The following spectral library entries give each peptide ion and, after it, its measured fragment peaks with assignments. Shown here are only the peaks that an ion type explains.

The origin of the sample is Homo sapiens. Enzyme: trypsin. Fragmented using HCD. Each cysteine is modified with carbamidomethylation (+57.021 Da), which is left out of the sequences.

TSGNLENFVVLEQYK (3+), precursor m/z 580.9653
101.0714;10 = Imm-Q
102.0552;12 = Imm-E
120.0810;100 = Imm-F
129.1022;24 = y1-H2O
130.0866;17 = y1-NH3
136.0756;18 = Imm-Y
147.1128;23 = y1
161.0922;12 = a2
171.1494;4 = VV-CO internal
185.1651;13 = VL-CO internal
189.0871;6 = b2
199.1460;3 = VV internal
213.1600;13 = VL internal
215.1398;4 = LE-CO internal
240.0982;5 = EQ-H2O internal
243.1341;12 = LE internal
258.1090;6 = EQ internal
292.1290;3 = QY internal
310.1766;22 = y2
360.1541;9 = b4
371.1900;11 = LEQ internal
372.1854;5 = SGNL internal
420.2263;4 = y3-H2O
421.2127;4 = y3-NH3
438.2379;5 = y3
456.2091;10 = b5-NH3
473.2378;6 = b5
549.2685;4 = y4-H2O
567.2781;30 = y4
680.3615;48 = y5
698.3127;3 = b7-H2O
699.2938;11 = b7-NH3
716.3178;13 = b7
779.4299;73 = y6
845.3719;4 = b8-H2O
846.3606;6 = b8-NH3
863.3892;13 = b8
878.4949;14 = y7
P(correct): 0.99

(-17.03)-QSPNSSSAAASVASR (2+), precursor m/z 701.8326
175.1191;12 = y1
184.1083;12 = PN-CO internal
212.1029;69 = PN internal
262.1511;28 = y2
278.1137;5 = b3-H2O
281.1244;5 = SPN-H2O internal
299.1346;23 = SPN internal
333.1878;35 = y3
382.1720;5 = a4
386.1672;3 = SPNS internal
410.1670;50 = b4
432.2564;24 = y4
469.2048;13 = a5
479.1892;19 = b5-H2O
497.1989;53 = b5
519.2883;50 = y5
566.2204;21 = b6-H2O
584.2312;3 = b6
590.3259;73 = y6
602.8002;11 = y13++
653.2509;5 = b7-H2O
661.3631;82 = y7
724.2908;15 = b8-H2O
732.4006;47 = y8
813.3383;13 = b9
819.4325;100 = y9
888.4510;4 = y10-H2O
906.4650;58 = y10
993.4969;32 = y11
1107.5380;6 = y12
P(correct): 0.99

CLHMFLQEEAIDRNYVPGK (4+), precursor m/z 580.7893
101.0719;14 = Imm-Q
102.0558;10 = Imm-E
104.0538;6 = Imm-M
110.0722;11 = Imm-H
120.0815;21 = Imm-F
129.1030;14 = y1-H2O
130.0870;7 = y1-NH3
136.0764;36 = Imm-Y
147.1134;14 = y1
155.0826;5 = PG internal
186.1246;4 = y2-H2O
204.1353;18 = y2
283.1776;7 = y3-H2O
301.1884;100 = y3
345.1493;5 = b5++
385.2208;5 = IDR internal
401.6929;4 = b6++
411.1816;18 = b3
474.7524;5 = y8++
514.2291;4 = a4
531.2956;5 = y9++
531.7960;6 = y9++ isotope
542.2243;19 = b4
566.8137;13 = y10++
631.3315;10 = y11++
661.2964;7 = a5
687.3466;4 = y12-NH3++
689.2918;45 = b5
695.8570;15 = y12++
696.3564;15 = y12++ isotope
751.3689;9 = y13-NH3++
774.3864;4 = a6
802.3783;21 = b6
930.4327;6 = b7
P(correct): 0.99

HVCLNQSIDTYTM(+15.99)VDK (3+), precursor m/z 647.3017
101.0714;38 = Imm-Q
110.0716;95 = Imm-H
136.0757;52 = Imm-Y
147.1129;15 = y1
237.1347;11 = b2
361.2079;11 = y3
397.1652;37 = b3
510.2492;33 = b4
609.2921;47 = y5
624.2928;57 = b5
752.3508;24 = b6
772.3538;35 = y6
809.4043;10 = y7-CH4SO
821.3715;49 = b7-H2O
839.3831;39 = b7
873.4016;46 = y7
924.4300;69 = y8-CH4SO
970.4167;26 = y8-H2O
988.4305;100 = y8
1067.4928;9 = b9
1101.5161;9 = y9
P(correct): 0.99

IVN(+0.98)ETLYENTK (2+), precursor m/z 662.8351
102.0555;5 = Imm-E
129.1026;22 = y1-H2O
130.0865;5 = y1-NH3
136.0759;8 = Imm-Y
147.1130;10 = y1
185.1652;100 = a2
187.1446;4 = TL-CO internal
197.1288;3 = TL-H2O internal
213.1599;29 = b2
215.1033;4 = VN(+0.98) internal
215.1390;4 = TL internal
216.0977;4 = NT internal
245.0769;7 = N(+0.98)E internal
248.1609;4 = y2
328.1140;6 = N(+0.98)ET-H2O internal
328.1872;11 = b3
345.1765;4 = y3-NH3
346.1242;8 = N(+0.98)ET internal
362.2040;15 = y3
459.2087;5 = N(+0.98)ETL internal
473.2374;4 = y4-H2O
491.2462;15 = y4
540.2689;4 = b5-H2O
637.2864;3 = y5-NH3
654.3086;26 = y5
767.3943;17 = y6
868.4404;19 = y7
979.4730;5 = y8-H2O
997.4830;13 = y8
1094.5000;8 = y9-H2O
1112.5115;58 = y9
1211.5804;10 = y10
P(correct): 0.99